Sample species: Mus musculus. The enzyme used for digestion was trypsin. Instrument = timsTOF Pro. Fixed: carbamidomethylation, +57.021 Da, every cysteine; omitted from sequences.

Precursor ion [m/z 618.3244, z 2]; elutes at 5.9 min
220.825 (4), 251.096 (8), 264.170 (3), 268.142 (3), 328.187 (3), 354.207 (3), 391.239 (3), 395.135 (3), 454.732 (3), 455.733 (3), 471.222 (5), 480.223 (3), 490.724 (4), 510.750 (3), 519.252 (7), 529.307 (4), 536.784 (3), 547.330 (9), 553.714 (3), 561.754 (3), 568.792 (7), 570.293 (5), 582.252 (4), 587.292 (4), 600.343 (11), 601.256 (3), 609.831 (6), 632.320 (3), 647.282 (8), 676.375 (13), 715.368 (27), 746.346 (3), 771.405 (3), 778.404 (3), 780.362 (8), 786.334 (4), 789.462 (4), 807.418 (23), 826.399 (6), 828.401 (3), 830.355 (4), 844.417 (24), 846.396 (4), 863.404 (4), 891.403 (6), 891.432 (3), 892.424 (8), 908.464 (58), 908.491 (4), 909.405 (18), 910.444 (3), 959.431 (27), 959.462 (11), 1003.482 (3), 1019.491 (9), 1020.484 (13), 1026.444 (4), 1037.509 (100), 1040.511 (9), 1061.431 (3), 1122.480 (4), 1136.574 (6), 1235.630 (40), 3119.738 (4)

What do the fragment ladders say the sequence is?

Charge 2+ and m/z 618.3244 put the neutral mass of the precursor at 1234.634 Da.

The y ions, taken from the C-terminus, build up from water plus a proton (19.018):
y 391.239: +372.221 = an unread stretch
y 547.330: +156.091 = R
y 676.375: +129.045 = E
y 807.418: +131.043 = M
y 908.464: +101.046 = T
y 1037.509: +129.045 = E
y 1136.574: +99.065 = V
Remainder from the last y ion to MH+: 99.07 = V

These singly charged ions give only part of the sequence: VVETMER<gap 372.221>.

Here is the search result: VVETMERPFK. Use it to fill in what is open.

The gap of 372.221 is PFK, calculated 372.216.
Total: 1234.638 Da calculated, 1234.634 Da from the precursor.

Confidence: near certain
Peak annotations: 328.187 -> b3, 391.239 -> y3, 454.732 -> y7++, 510.750 -> y8-NH3++, 519.252 -> y8++, 547.330 -> y4, 568.792 -> y9++, 676.375 -> y5, 807.418 -> y6, 828.401 -> b7-NH3, 891.432 -> y7-NH3, 908.464 -> y7, 1019.491 -> y8-H2O, 1020.484 -> y8-NH3, 1037.509 -> y8, 1136.574 -> y9